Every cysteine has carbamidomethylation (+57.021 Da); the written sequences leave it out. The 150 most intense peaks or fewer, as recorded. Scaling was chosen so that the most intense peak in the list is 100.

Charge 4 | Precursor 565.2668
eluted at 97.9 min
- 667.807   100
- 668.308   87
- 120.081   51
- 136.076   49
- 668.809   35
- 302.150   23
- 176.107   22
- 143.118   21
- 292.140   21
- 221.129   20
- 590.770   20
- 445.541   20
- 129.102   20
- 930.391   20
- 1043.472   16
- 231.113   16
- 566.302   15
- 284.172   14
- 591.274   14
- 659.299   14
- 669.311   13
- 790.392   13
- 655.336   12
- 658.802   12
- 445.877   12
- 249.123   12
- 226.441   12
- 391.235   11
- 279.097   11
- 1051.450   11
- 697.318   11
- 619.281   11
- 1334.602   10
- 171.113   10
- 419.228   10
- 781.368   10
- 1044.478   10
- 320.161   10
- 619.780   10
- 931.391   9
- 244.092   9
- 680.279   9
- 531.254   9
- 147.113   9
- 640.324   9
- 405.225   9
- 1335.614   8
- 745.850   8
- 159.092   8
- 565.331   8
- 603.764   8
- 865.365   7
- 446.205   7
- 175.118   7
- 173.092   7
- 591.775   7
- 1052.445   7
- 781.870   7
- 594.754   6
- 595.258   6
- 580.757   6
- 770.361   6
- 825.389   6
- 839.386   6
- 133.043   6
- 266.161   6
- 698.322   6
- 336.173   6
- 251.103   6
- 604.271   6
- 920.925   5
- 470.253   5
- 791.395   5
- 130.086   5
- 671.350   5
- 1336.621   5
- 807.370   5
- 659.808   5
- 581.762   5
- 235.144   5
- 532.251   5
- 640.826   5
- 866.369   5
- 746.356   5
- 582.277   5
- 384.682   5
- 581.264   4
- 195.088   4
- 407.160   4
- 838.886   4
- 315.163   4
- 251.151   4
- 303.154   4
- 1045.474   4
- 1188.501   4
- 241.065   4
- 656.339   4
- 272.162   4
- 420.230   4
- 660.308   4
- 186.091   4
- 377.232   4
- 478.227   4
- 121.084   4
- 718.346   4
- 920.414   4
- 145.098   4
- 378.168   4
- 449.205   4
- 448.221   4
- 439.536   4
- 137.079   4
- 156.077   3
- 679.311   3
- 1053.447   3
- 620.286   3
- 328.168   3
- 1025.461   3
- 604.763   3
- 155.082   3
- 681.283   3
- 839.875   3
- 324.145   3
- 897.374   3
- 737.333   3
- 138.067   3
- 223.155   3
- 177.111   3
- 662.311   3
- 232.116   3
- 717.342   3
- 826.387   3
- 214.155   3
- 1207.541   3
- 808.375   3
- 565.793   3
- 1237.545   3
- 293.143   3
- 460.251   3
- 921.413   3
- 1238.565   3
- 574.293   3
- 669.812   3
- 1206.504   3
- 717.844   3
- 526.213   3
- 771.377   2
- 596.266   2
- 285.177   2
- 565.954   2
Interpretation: FTAVYDAGVPGHLCDGQWHK [firm]
Modified residues: only the fixed ones; Chemical formula: C102H144N28O29S; Precursor error: +0.3 ppm; Explained intensity: 76%; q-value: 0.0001; Source protein: Laminin subunit alpha-2 (LAMA2, P24043); Taxon: Homo sapiens; Neutral mass: 2257.038 Da; Residues whose order the peaks leave open: F1-T2, G16-Q17
Interpreted peaks:
imm(F): 120.081
imm(F) M+1: 121.084
y1-18: 129.102
y1-17: 130.086
imm(C(cam)): 133.043
imm(Y): 136.076
imm(Y) M+1: 137.079
AV-28 internal: 143.118
TA-28 internal: 145.098
y1: 147.113
PG internal: 155.082
imm(W): 159.092
AV internal: 171.113
TA internal: 173.092
GH internal: 195.088
a2: 221.129
HL-28 internal: 223.155
b2-18: 231.113
b2-18 M+1: 232.116
DAG internal: 244.092
b2: 249.123
YD-28 internal: 251.103
HL internal: 251.151
y2-18: 266.161
TAV internal: 272.162
YD internal: 279.097
y2: 284.172
y2 M+1: 285.177
PGH internal: 292.140
PGH internal M+1: 293.143
b3-18: 302.150
b3-18 M+1: 303.154
b3: 320.161
WH internal: 324.145
y5^2: 328.168
VYD internal: 378.168
a4: 391.235
PGHL internal: 405.225
YDAG internal: 407.160
b4: 419.228
b4 M+1: 420.230
y11^3: 445.541
y11^3 M+1: 445.877
AVYD internal: 449.205
y3: 470.253
y9^2: 590.770
y9^2 M+1: 591.274
y9^2 M+2: 591.775
y10^2: 619.281
y10^2 M+1: 619.780
y10^2 M+2: 620.286
y5: 655.336
y5 M+1: 656.339
y11-18^2: 658.802
y11-17^2: 659.299
y11^2: 667.807
y11^2 M+1: 668.308
y11^2 M+2: 668.809
y11^2 M+3: 669.311
b6-18: 679.311
PGHLCD internal: 680.279
PGHLCD internal M+1: 681.283
b6: 697.318
b6 M+1: 698.322
y12^2: 717.342
y12^2 M+1: 717.844
y12^2 M+2: 718.346
y13-17^2: 737.333
y13^2: 745.850
y13^2 M+1: 746.356
y6: 770.361
y14^2: 781.368
y14^2 M+1: 781.870
b8-18: 807.370
b8-18 M+1: 808.375
b8: 825.389
b8 M+1: 826.387
y15^2: 838.886
y15^2 M+1: 839.386
y16^2: 920.414
y7: 930.391
y7 M+1: 931.391
y8-18: 1025.461
y8: 1043.472
y8 M+1: 1044.478
y8 M+2: 1045.474
y10: 1237.545
y11: 1334.602
y11 M+1: 1335.614
y11 M+2: 1336.621

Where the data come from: Sample organism: Homo sapiens. Sample conditions: material: decellularized placental extracellular matrix. Proteolysis: trypsin. Acquired on Orbitrap Exploris 480.